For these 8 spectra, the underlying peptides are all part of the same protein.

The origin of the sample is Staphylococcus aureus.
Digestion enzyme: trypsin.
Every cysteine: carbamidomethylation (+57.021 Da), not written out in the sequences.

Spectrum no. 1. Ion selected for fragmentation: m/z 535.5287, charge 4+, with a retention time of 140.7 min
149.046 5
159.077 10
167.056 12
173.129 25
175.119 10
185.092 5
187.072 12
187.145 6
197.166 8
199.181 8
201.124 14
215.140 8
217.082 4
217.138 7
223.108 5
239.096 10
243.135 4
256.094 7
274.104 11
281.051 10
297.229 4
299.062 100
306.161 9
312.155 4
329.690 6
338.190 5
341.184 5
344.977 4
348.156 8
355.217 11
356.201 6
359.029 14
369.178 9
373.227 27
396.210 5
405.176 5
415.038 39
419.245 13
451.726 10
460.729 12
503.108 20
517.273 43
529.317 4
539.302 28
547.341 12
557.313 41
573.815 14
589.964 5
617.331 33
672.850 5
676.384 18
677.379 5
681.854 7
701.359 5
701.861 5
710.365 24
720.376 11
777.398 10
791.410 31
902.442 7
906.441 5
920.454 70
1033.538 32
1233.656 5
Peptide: KMIPSYGESLIEDEKLMR (firm)
Fragment annotation: 159.077 -> internal GE-CO, 173.129 -> internal SL-CO, 175.119 -> y1, 185.092 -> internal PS, 187.072 -> internal GE, 201.124 -> internal SL, 215.140 -> internal IE-CO, 217.082 -> internal ES, 243.135 -> internal IE, 256.094 -> internal GES-H2O, 274.104 -> internal GES, 306.161 -> y2, 329.690 -> y5-H2O++, 348.156 -> internal PSY, 355.217 -> b3-H2O, 356.201 -> b3-NH3, 373.227 -> b3, 396.210 -> y6++, 405.176 -> internal PSYG, 419.245 -> y3, 451.726 -> y7-H2O++, 460.729 -> y7++, 517.273 -> y8++, 529.317 -> a5, 539.302 -> b5-H2O, 547.341 -> y4, 557.313 -> b5, 573.815 -> y9++, 617.331 -> y10++, 672.850 -> y11-H2O++, 676.384 -> y5, 681.854 -> y11++, 701.359 -> y12-H2O++, 701.861 -> y12-H2O++ 13C, 710.365 -> y12++, 720.376 -> b6, 777.398 -> b7, 791.410 -> y6, 902.442 -> y7-H2O, 906.441 -> b8, 920.454 -> y7, 1033.538 -> y8, 1233.656 -> y10

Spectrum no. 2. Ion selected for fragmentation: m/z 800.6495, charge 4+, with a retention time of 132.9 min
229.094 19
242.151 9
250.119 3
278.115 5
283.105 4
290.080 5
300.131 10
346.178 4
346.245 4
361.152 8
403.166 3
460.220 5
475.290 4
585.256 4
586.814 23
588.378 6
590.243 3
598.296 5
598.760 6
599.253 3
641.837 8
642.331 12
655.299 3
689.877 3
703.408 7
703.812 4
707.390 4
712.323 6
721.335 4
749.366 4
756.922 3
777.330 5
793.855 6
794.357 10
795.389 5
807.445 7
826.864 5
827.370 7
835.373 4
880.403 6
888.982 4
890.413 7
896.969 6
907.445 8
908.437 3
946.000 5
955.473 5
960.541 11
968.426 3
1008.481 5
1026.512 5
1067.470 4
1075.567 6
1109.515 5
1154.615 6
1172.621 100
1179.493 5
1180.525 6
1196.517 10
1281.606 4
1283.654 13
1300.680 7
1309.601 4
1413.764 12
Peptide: NNAGTGHAALCELNYTVLQPDGSIDIEKAK (firm)
Fragment annotation: 229.094 -> b2, 242.151 -> internal LQ, 250.119 -> internal NY-CO, 278.115 -> internal NY, 283.105 -> b3-NH3, 290.080 -> internal CE, 300.131 -> b3, 346.245 -> y3, 403.166 -> internal LCE, 475.290 -> y4, 585.256 -> internal PDGSID, 586.814 -> y11++, 588.378 -> y5, 590.243 -> b12-NH3++, 598.760 -> b12++, 641.837 -> y12-H2O++, 642.331 -> y12-NH3++, 655.299 -> b13++, 703.408 -> y6, 703.812 -> b14-NH3++, 707.390 -> y13++, 712.323 -> b14++, 756.922 -> y14++, 777.330 -> b9-NH3, 793.855 -> b15++, 794.357 -> b9, 807.445 -> y15++, 835.373 -> b16-H2O++, 888.982 -> y16++, 890.413 -> b10-NH3, 907.445 -> b10, 946.000 -> y17++, 960.541 -> y9, 1067.470 -> b11, 1075.567 -> y10, 1154.615 -> y11-H2O, 1172.621 -> y11, 1179.493 -> b12-NH3, 1196.517 -> b12, 1281.606 -> a13, 1283.654 -> y12-NH3, 1300.680 -> y12, 1309.601 -> b13, 1413.764 -> y13

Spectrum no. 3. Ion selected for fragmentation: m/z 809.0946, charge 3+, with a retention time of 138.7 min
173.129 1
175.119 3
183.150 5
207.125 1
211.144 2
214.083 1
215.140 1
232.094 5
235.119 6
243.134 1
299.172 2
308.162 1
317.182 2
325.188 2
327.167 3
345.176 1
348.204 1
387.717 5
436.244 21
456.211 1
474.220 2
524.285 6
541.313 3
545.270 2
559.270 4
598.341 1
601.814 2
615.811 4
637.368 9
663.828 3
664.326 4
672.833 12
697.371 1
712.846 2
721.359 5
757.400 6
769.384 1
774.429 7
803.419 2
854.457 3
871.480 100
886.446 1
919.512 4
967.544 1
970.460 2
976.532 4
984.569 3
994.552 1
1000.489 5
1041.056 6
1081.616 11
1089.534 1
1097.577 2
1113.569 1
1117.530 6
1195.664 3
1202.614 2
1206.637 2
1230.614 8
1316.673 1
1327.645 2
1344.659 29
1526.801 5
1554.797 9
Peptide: SGSIENPREFINPLPHISYVR (firm)
Fragment annotation: 175.119 -> y1, 183.150 -> internal PL-CO, 207.125 -> internal PH-CO, 211.144 -> internal PL, 214.083 -> b3-H2O, 215.140 -> internal IE-CO, 232.094 -> b3, 235.119 -> internal PH, 243.134 -> internal IE, 317.182 -> a4, 325.188 -> internal INP, 327.167 -> b4-H2O, 345.176 -> b4, 348.204 -> internal LPH, 387.717 -> y6++, 436.244 -> y7++, 456.211 -> b5-H2O, 474.220 -> b5, 524.285 -> y4, 541.313 -> y9++, 559.270 -> b10++, 598.341 -> y10++, 615.811 -> b11++, 637.368 -> y5, 663.828 -> b12-H2O++, 664.326 -> b12-NH3++, 672.833 -> b12++, 697.371 -> internal PHISYV, 712.846 -> b13-NH3++, 721.359 -> b13++, 757.400 -> y6-NH3, 769.384 -> b14-NH3++, 774.429 -> y6, 803.419 -> precursor-NH3+++, 854.457 -> y7-NH3, 871.480 -> y7, 886.446 -> b16-NH3++, 919.512 -> y15++, 967.544 -> y8-NH3, 970.460 -> b9, 976.532 -> y16++, 984.569 -> y8, 1041.056 -> y17++, 1081.616 -> y9, 1089.534 -> a10, 1117.530 -> b10, 1195.664 -> y10, 1202.614 -> a11, 1230.614 -> b11, 1344.659 -> b12, 1526.801 -> a14, 1554.797 -> b14

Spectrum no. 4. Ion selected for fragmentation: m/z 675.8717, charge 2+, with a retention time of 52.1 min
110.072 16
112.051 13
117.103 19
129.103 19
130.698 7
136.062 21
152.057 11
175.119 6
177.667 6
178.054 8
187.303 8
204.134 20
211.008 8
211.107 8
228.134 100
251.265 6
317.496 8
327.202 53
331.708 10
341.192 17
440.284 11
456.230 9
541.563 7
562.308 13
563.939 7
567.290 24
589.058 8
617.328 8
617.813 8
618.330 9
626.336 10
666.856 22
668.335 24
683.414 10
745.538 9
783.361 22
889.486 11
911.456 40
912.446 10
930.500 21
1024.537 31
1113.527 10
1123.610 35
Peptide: VQVIKDTPEHGK (firm)
Fragment annotation: 110.072 -> immonium H, 129.103 -> y1-H2O, 204.134 -> y2, 211.107 -> b2-NH3, 228.134 -> b2, 327.202 -> b3, 341.192 -> y3, 440.284 -> b4, 456.230 -> y8++, 562.308 -> y10++, 567.290 -> y5, 617.328 -> y11-H2O++, 626.336 -> y11++, 668.335 -> y6, 683.414 -> b6, 783.361 -> y7, 911.456 -> y8, 1024.537 -> y9, 1123.610 -> y10

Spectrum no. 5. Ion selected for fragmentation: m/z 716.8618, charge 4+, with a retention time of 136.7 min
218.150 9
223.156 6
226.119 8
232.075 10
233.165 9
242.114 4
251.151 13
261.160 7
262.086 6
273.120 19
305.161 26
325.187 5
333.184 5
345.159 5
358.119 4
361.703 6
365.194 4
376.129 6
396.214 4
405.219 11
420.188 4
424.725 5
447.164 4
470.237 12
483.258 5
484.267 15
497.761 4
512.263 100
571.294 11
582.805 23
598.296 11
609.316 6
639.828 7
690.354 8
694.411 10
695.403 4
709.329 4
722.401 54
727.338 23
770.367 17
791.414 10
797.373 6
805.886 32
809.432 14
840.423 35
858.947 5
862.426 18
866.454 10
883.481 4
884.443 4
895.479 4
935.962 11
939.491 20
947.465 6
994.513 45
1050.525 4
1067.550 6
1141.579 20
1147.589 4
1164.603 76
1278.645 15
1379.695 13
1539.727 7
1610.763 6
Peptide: HLGGFPISGQFLACTNPQVIEQHDAK (firm)
Fragment annotation: 218.150 -> y2, 223.156 -> a2, 226.119 -> internal PQ, 232.075 -> internal AC, 233.165 -> internal FL-CO, 251.151 -> b2, 261.160 -> internal FL, 262.086 -> internal CT, 273.120 -> internal SGQ, 305.161 -> b6++, 325.187 -> internal PQV, 345.159 -> internal LAC, 358.119 -> internal CTN-H2O, 361.703 -> b7++, 365.194 -> b4, 376.129 -> internal CTN, 396.214 -> b8-H2O++, 405.219 -> b8++, 420.188 -> internal SGQF, 424.725 -> b9-H2O++, 447.164 -> internal ACTN, 470.237 -> y4, 483.258 -> internal PISGQ, 484.267 -> a5, 497.761 -> b10++, 512.263 -> b5, 571.294 -> b11++, 582.805 -> y10++, 598.296 -> y5, 609.316 -> b6, 639.828 -> y11++, 690.354 -> y12++, 709.329 -> y6-H2O, 722.401 -> b7, 727.338 -> y6, 770.367 -> y13++, 791.414 -> b8-H2O, 797.373 -> y14-NH3++, 805.886 -> y14++, 809.432 -> b8, 840.423 -> y7, 862.426 -> y15++, 866.454 -> b9, 935.962 -> y16++, 939.491 -> y8, 994.513 -> b10, 1050.525 -> y9-NH3, 1067.550 -> y9, 1141.579 -> b11, 1164.603 -> y10, 1278.645 -> y11, 1379.695 -> y12, 1539.727 -> y13, 1610.763 -> y14

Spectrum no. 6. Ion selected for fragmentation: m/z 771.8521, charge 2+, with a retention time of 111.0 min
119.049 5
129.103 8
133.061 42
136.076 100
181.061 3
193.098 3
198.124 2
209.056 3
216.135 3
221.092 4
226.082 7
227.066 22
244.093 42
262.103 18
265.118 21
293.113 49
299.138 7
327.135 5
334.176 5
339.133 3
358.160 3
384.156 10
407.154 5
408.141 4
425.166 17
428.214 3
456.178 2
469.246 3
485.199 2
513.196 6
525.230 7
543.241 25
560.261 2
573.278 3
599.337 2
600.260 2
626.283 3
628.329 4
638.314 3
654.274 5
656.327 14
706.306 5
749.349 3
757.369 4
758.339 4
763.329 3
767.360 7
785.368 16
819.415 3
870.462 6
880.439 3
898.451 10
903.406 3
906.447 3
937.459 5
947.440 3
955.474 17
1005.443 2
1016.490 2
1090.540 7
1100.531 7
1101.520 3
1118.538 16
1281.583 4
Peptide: (pyro)-QTSKDLELGYYEN (firm)
Fragment annotation: 133.061 -> y1, 136.076 -> immonium Y, 193.098 -> internal GY-CO, 198.124 -> internal SK-H2O, 216.135 -> internal SK, 221.092 -> internal GY, 244.093 -> y2-H2O, 262.103 -> y2, 265.118 -> internal YE-CO, 293.113 -> internal YE, 299.138 -> internal YY-CO, 327.135 -> internal YY, 334.176 -> internal LGY, 358.160 -> internal DLE, 384.156 -> internal GYY, 407.154 -> y3-H2O, 408.141 -> y3-NH3, 425.166 -> y3, 428.214 -> b4, 456.178 -> internal YYE, 513.196 -> internal GYYE, 525.230 -> b5-H2O, 543.241 -> b5, 628.329 -> a6, 638.314 -> b6-H2O, 656.327 -> b6, 757.369 -> a7, 758.339 -> y6, 767.360 -> b7-H2O, 785.368 -> b7, 870.462 -> a8, 880.439 -> b8-H2O, 898.451 -> b8, 937.459 -> b9-H2O, 955.474 -> b9, 1090.540 -> a10, 1100.531 -> b10-H2O, 1101.520 -> b10-NH3, 1118.538 -> b10

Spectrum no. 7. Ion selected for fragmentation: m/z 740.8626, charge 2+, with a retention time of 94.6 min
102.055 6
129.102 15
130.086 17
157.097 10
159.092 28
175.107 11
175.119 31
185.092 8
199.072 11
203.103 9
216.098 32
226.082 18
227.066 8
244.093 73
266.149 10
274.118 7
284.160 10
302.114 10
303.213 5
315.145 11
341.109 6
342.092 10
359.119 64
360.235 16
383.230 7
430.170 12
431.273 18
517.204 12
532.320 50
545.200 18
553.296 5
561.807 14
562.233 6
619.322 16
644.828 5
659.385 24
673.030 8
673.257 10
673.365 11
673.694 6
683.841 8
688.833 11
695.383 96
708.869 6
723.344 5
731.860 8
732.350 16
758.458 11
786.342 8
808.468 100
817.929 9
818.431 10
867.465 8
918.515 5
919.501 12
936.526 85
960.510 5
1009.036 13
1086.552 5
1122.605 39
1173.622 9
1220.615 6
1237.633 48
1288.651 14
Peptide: NEDWQLYTAGKR (firm)
Fragment annotation: 102.055 -> immonium E, 159.092 -> immonium W, 175.119 -> y1, 216.098 -> a2, 226.082 -> b2-H2O, 227.066 -> b2-NH3, 244.093 -> b2, 274.118 -> internal DW-CO, 302.114 -> internal DW, 303.213 -> y2, 315.145 -> internal WQ, 341.109 -> b3-H2O, 342.092 -> b3-NH3, 359.119 -> b3, 360.235 -> y3, 430.170 -> internal DWQ, 431.273 -> y4, 517.204 -> a4, 532.320 -> y5, 545.200 -> b4, 553.296 -> y9-NH3++, 561.807 -> y9++, 619.322 -> y10++, 673.257 -> b5, 683.841 -> y11++, 695.383 -> y6, 731.860 -> precursor-H2O++, 732.350 -> precursor-NH3++, 786.342 -> b6, 808.468 -> y7, 918.515 -> y8-H2O, 919.501 -> y8-NH3, 936.526 -> y8, 1122.605 -> y9, 1220.615 -> y10-NH3, 1237.633 -> y10

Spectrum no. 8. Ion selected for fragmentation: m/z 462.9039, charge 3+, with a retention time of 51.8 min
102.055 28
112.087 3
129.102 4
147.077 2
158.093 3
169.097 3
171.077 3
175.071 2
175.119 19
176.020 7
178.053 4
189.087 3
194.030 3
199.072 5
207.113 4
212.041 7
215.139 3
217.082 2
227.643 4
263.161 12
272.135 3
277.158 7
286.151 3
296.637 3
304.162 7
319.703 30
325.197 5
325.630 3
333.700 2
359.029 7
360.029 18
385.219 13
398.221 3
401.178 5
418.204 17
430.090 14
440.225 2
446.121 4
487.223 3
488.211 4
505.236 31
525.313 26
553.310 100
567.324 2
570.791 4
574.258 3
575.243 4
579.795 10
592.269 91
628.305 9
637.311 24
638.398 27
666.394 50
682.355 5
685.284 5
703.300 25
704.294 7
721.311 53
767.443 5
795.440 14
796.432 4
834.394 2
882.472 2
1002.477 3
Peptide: LDRPAIESSNER (firm)
Fragment annotation: 102.055 -> immonium E, 112.087 -> immonium R-NH3, 147.077 -> internal SS-CO, 158.093 -> y1-NH3, 169.097 -> internal PA, 175.071 -> internal SS, 175.119 -> y1, 189.087 -> internal ES-CO, 199.072 -> internal ES-H2O, 217.082 -> internal ES, 272.135 -> internal DR, 277.158 -> b5++, 286.151 -> y2-H2O, 296.637 -> y5++, 304.162 -> y2, 325.197 -> internal RPA, 333.700 -> b6++, 385.219 -> b3, 398.221 -> b7++, 401.178 -> y3-NH3, 418.204 -> y3, 440.225 -> internal DRPA, 487.223 -> y4-H2O, 488.211 -> y4-NH3, 505.236 -> y4, 525.313 -> a5, 553.310 -> b5, 570.791 -> y10-H2O++, 574.258 -> y5-H2O, 575.243 -> y5-NH3, 579.795 -> y10++, 592.269 -> y5, 628.305 -> y11-H2O++, 637.311 -> y11++, 638.398 -> a6, 666.394 -> b6, 703.300 -> y6-H2O, 721.311 -> y6, 767.443 -> a7, 795.440 -> b7, 834.394 -> y7, 882.472 -> b8, 1002.477 -> y9

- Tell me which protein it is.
  Probable malate:quinone oxidoreductase 2 (mqo2, P65424).

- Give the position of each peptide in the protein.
  LDRPAIESSNER (40-51), NNAGTGHAALCELNYTVLQPDGSIDIEKAK (52-81), SGSIENPREFINPLPHISYVR (100-120), HLGGFPISGQFLACTNPQVIEQHDAK (262-287), NEDWQLYTAGKR (386-397), VQVIKDTPEHGK (398-409), KMIPSYGESLIEDEKLMR (464-481), QTSKDLELGYYEN (486-498).

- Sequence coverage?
  Coverage by residue: 144 of 498 (29%).